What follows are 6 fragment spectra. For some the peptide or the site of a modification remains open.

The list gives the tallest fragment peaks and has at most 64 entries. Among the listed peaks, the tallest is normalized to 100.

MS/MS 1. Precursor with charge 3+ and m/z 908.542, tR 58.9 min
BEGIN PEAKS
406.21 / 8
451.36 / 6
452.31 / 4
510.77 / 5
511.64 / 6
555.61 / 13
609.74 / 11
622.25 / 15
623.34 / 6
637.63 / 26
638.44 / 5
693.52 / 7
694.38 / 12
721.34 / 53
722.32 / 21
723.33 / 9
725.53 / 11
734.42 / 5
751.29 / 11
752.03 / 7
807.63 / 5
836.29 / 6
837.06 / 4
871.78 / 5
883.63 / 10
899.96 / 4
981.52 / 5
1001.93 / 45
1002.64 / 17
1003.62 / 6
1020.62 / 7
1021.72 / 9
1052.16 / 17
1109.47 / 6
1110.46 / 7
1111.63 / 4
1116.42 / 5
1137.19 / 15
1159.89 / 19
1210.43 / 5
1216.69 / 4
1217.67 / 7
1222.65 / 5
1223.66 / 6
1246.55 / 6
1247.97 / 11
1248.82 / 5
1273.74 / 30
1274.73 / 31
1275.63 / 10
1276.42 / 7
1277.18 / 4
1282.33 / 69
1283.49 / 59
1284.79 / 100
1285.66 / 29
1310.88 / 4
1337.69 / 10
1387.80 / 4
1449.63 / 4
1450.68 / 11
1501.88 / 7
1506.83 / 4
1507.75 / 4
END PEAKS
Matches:
  (+304.21)-TSEVPYAGINIGPVHK(+304.21)K(+304.21) with an M+1 precursor [65%]
  (+304.21)-TSEVPYAGIN(+0.98)IGPVHK(+304.21)K(+304.21) [35%]
Identified fragments (top candidate):
406.21: b1
451.36: y1
510.77: y3++
555.61: b8++
622.25: b3
623.34: b3 isotope
637.63: y6++
694.38: y7++
721.34: b4
722.32: b4 isotope
725.53: b11++
751.29: y8++
807.63: y9++
871.78: y11++
883.63: y2
981.52: b6
1001.93: y13++
1002.64: y3-H2O
1020.62: y3
1109.47: b8
1216.69: y5
1222.65: b9
1273.74: y6
1449.63: b11
1506.83: b12
1507.75: b12 isotope

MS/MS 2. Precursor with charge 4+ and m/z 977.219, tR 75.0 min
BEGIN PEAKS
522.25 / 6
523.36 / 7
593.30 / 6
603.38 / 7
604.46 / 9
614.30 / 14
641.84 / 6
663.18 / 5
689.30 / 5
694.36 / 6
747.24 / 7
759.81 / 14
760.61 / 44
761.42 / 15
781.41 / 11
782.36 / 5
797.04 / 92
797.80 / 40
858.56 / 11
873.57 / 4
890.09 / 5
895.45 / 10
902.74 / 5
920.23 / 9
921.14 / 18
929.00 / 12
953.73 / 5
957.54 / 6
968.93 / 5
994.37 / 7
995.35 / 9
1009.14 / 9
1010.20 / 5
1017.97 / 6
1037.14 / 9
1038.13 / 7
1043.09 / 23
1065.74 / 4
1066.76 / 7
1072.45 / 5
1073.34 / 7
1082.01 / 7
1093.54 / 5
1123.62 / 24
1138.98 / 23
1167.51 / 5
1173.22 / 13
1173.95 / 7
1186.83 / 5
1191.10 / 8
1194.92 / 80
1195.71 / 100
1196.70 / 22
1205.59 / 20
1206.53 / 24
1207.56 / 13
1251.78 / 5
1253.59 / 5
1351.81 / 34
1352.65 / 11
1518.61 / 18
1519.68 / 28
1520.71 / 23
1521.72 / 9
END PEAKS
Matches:
  (+304.21)-N(+0.98)GEENK(+304.21)DDDNVFSSNLPSEPVDISTAMSER [50%]
  (+304.21)-NGEENK(+304.21)DDDN(+0.98)VFSSNLPSEPVDISTAMSER [10%]
  (+304.21)-NGEEN(+0.98)K(+304.21)DDDNVFSSNLPSEPVDISTAMSER [10%]
Identified fragments (top candidate):
522.25: y4
593.30: y5
603.38: y11++
694.36: y6
759.81: y14++
781.41: y7
782.36: y7 isotope
873.57: y16++
1194.92: b16++
1205.59: y11
1518.61: y14

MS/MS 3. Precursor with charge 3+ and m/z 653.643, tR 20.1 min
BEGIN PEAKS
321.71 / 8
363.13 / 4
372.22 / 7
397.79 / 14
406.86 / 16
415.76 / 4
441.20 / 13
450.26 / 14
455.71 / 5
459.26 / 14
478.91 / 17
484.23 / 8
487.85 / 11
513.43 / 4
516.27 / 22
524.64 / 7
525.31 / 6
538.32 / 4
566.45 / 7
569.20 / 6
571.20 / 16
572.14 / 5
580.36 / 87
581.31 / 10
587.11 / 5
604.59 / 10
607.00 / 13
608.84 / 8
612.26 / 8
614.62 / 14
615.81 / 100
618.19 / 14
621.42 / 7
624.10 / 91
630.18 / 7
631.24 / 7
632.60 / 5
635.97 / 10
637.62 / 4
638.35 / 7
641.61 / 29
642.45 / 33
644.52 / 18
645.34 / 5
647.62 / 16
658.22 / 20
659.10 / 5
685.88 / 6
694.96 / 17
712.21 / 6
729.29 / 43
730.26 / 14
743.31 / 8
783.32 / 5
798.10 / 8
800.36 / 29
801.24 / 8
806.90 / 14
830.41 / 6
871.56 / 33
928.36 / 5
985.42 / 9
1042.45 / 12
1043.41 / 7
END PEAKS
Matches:
  (+304.21)-HAETSSGGQAASSHEQA [99%]
Identified fragments:
321.71: b3++
372.22: b4++
415.76: b5++
459.26: b6++
484.23: y4
487.85: b7++
516.27: b8++
571.20: y5
572.14: y5 isotope
580.36: b9++
607.00: b10-H2O++
608.84: y13++
615.81: b10++
624.10: b16+++
642.45: b3 or b11-H2O++
647.62: precursor-H2O+++
658.22: y6
659.10: y6 isotope
694.96: b12++
729.29: y7
730.26: y7 isotope
743.31: b4
783.32: y8-NH3
800.36: y8
801.24: y8 isotope
806.90: b14++
830.41: b5
871.56: b15++
928.36: y9
985.42: y10
1042.45: y11
1043.41: y11 isotope

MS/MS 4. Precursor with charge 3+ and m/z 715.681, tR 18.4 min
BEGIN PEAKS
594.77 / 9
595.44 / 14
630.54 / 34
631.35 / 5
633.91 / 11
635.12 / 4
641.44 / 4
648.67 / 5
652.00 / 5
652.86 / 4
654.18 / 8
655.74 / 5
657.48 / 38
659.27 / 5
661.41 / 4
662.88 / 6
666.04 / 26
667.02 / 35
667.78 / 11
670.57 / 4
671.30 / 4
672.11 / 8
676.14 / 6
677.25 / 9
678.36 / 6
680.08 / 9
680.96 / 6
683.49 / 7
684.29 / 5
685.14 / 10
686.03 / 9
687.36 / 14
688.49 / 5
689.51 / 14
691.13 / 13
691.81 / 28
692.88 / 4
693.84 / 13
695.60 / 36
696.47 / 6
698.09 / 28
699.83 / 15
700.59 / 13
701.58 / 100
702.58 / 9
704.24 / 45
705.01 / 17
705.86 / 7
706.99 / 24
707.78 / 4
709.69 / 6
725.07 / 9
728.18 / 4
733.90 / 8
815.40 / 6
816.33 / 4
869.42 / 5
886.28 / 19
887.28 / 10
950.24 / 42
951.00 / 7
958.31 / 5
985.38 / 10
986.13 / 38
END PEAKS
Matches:
  (+304.21)-HTQTSSGGQAASSHEQ(+0.98)AR [90%]
Identified fragments:
594.77: b9++
630.54: b10++
641.44: y5
666.04: b11++
671.30: b3
687.36: y14++
815.40: y7
816.33: y7 isotope
886.28: y8 or b15++
950.24: b16++
986.13: b17++

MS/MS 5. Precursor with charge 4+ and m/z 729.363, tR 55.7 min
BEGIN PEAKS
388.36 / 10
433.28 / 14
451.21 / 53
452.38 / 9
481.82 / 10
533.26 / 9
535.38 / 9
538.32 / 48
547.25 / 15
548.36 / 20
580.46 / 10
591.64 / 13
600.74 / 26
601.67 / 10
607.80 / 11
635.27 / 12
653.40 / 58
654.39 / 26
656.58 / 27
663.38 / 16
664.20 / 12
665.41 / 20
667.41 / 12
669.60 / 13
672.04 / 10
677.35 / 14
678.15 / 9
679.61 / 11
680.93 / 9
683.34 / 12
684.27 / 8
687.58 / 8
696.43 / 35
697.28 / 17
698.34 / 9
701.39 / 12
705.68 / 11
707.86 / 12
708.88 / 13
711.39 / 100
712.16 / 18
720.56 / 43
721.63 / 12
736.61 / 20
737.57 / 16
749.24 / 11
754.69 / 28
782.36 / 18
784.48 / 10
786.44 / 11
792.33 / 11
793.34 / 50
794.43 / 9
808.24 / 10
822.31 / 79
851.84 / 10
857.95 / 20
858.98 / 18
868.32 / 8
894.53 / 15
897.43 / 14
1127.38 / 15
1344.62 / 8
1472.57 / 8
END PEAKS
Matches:
  (+304.21)-QSFDDN(+0.98)DSEELEDK(+304.21)DSK(+304.21) [95%]
Identified fragments:
433.28: b1
451.21: y1
452.38: y1 isotope
538.32: y2
607.80: b8++
635.27: y3-H2O or y11+++
653.40: y3
654.39: y3 isotope
663.38: b9-H2O++
665.41: y6++
667.41: b3
782.36: b4
784.48: b11-H2O++
786.44: y8++
793.34: b11++
857.95: b12++
894.53: y10++
897.43: b5
1127.38: b7
1472.57: b10

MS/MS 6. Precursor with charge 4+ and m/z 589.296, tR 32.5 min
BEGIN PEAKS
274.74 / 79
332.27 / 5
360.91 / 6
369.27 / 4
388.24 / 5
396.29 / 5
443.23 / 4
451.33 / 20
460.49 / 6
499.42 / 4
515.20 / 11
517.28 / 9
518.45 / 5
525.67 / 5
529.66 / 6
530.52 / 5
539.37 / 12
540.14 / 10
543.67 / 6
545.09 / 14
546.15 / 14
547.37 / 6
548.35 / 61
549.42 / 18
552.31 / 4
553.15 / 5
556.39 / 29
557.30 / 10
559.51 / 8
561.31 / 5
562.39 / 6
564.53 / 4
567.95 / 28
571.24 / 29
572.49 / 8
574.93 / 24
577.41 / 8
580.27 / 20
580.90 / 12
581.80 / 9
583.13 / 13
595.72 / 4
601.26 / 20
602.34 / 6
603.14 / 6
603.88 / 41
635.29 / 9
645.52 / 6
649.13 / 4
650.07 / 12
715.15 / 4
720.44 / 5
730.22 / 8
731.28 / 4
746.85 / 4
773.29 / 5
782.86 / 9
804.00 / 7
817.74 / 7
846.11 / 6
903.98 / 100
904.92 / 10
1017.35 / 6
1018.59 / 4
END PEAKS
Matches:
  EEEEQK(+304.21)EGGDGAAGDPK(+304.21) [99%]
Identified fragments:
274.74: y2++
388.24: b3
451.33: y1
517.28: b4
539.37: b6++
546.15: y9++
548.35: y2
549.42: y2 isotope
574.93: y10++
603.88: b7++
720.44: y4
746.85: b11++
903.98: b15++

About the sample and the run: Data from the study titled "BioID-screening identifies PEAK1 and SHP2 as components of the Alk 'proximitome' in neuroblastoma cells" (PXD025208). This sample is of Homo sapiens origin. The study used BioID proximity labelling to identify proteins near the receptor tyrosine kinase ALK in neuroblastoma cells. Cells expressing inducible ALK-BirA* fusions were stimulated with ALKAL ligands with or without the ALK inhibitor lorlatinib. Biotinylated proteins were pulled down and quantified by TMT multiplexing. Conditions of this sample: strain: neuroblastoma cell line expressing inducible ALK-BirA*; material: cells; extract: streptavidin pull-down of biotinylated proteins. Protease used: trypsin. Spectra were recorded on Orbitrap Fusion Lumos using CID fragmentation. The fragment scans are low resolution (about ±0.5 m/z).